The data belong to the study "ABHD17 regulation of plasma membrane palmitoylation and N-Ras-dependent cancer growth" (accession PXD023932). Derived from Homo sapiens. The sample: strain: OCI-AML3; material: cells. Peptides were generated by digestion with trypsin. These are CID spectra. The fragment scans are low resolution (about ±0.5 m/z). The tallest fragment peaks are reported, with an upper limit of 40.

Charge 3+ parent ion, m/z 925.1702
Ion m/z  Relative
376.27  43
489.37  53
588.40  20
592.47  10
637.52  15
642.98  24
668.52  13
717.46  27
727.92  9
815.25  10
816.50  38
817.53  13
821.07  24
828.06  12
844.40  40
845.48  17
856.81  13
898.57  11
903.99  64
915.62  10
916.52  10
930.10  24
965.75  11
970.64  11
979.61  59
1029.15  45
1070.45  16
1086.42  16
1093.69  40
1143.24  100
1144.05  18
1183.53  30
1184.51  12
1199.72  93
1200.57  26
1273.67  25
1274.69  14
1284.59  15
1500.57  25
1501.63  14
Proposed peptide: (+229.16)-VEEQEPELTS(+27.99)TPNFVVEVIK(+229.16)
Confidence: toss-up, 50%
Competing matches: (+229.16)-VEEQEPELTST(+27.99)PNFVVEVIK(+229.16) - long shot, 35%
These differ only in where the modification sits.
Taxon: Homo sapiens
Observed mass: 2772.489 Da
Peaks accounted for for the first candidate:
y(1): 376.27
y(2): 489.37
y(3): 588.40
y(4): 717.46
y(5): 816.50
y(6): 915.62
y(9): 1273.67
y(9)^2: 637.52
y(15)^2: 965.75
b(5): 844.40
b(7): 1070.45
b(8): 1183.53
b(8)^2: 592.47
b(9): 1284.59
b(9)^2: 642.98
b(11): 1500.57
b(13)^2: 856.81
b(14)^2: 930.10
b(15)^2: 979.61
b(16)^2: 1029.15
b(17)^2: 1093.69
b(18)^2: 1143.24
b(19)^2: 1199.72
y(6)-17: 898.57
b(15)-18^2: 970.64
y(5) 13C: 817.53
b(5) 13C: 845.48
b(8) 13C: 1184.51
y(9) 13C: 1274.69
b(11) 13C: 1501.63